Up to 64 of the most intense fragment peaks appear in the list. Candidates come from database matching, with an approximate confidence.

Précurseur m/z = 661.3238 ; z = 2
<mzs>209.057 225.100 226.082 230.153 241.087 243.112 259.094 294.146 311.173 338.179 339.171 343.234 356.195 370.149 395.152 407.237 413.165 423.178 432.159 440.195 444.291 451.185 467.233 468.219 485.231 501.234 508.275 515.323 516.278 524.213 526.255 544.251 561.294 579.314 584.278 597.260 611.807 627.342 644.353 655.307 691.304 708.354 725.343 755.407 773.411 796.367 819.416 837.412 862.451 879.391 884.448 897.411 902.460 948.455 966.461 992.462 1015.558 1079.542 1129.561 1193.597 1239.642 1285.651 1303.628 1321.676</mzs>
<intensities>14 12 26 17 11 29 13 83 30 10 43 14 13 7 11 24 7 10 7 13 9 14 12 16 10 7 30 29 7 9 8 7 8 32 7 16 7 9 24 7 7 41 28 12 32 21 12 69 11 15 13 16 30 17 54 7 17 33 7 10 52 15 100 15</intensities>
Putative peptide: QNLEEEATIM(ox)K
Conf.: 99%
Modified residues: oxidation on M10
Theoretical neutral mass: 1320.6231 Da
Precursor error: +7.5 ppm
Intensity explained: 51%
Backbone bonds with an ion: 8 of 10
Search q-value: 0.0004
Observed mass: 1320.633 Da
Stretches of unproven order: Q1-N2, M10-K11
Peaks accounted for: 225.10: b_2-H2O; 226.08: b_2-NH3; 230.15: y_2-CH4SO; 243.11: b_2; 259.09: int(EE); 294.15: y_2; 338.18: b_3-H2O; 339.17: b_3-NH3; 343.23: y_3-CH4SO; 356.20: b_3; 407.24: y_3; 467.23: b_4-H2O; 485.23: b_4; 508.28: y_4; 515.32: y_5-CH4SO; 579.31: y_5; 597.26: b_5-NH3; 708.35: y_6; 773.41: y_7-CH4SO; 837.41: y_7; 897.41: b_8-H2O; 966.46: y_8; 1079.54: y_9

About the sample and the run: Sample: Xenopus laevis. Conditions of this sample: material: chromatin immunoprecipitate from sperm nuclei replicated in egg extract; extract: formaldehyde cross-linked chromatin immunoprecipitation, in-gel tryptic digest. Proteins were digested with trypsin. These spectra were measured on TripleTOF 4600.